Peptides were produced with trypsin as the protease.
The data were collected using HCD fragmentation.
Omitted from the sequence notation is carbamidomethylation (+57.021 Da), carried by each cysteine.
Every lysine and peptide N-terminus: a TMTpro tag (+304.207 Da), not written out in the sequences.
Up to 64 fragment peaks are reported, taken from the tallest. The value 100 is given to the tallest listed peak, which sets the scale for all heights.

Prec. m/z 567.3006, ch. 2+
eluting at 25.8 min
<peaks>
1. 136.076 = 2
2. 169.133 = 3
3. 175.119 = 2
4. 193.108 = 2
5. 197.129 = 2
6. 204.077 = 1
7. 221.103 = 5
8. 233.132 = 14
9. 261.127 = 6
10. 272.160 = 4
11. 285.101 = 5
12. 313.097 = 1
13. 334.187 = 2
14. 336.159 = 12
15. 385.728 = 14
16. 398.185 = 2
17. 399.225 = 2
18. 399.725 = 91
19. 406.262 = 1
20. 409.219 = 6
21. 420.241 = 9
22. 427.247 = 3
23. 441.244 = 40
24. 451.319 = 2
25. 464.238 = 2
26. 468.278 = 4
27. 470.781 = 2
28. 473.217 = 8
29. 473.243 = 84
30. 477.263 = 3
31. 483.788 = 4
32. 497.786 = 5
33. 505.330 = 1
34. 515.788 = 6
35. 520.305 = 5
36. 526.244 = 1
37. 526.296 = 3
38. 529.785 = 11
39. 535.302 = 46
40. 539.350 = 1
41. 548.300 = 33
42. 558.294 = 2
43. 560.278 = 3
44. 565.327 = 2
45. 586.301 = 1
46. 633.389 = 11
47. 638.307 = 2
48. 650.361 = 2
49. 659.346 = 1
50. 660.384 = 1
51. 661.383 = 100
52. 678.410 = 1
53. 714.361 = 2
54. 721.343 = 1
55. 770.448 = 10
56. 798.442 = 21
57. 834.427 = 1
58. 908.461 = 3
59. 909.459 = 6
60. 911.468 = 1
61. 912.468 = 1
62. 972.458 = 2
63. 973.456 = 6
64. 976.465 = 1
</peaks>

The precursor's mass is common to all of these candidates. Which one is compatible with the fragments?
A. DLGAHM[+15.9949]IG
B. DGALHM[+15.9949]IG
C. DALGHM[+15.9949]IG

B, sequence DGALHM[+15.9949]IG.

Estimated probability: 0.99
Fragment assignments: y3 (336.159), y4 (473.217), y5 (586.301), y7 (714.361), b1 (420.241), b2 (477.263), b3 (548.300), b4 (661.383), b5 (798.442), b5(2+) (399.725), b6(2+) (473.243), b7(2+) (529.785), y3-CH4SO (272.160), y4-CH4SO (409.219), y7-CH4SO (650.361), b6-H2O(2+) (464.238), a3 (520.305), a4 (633.389), a5 (770.448), parent-CH4SO(2+) (535.302), parent-H2O(2+) (558.294), internal M[+15.9949]I-CO (233.132), internal M[+15.9949]I (261.127), internal HM[+15.9949] (285.101), internal LHM[+15.9949] (398.185)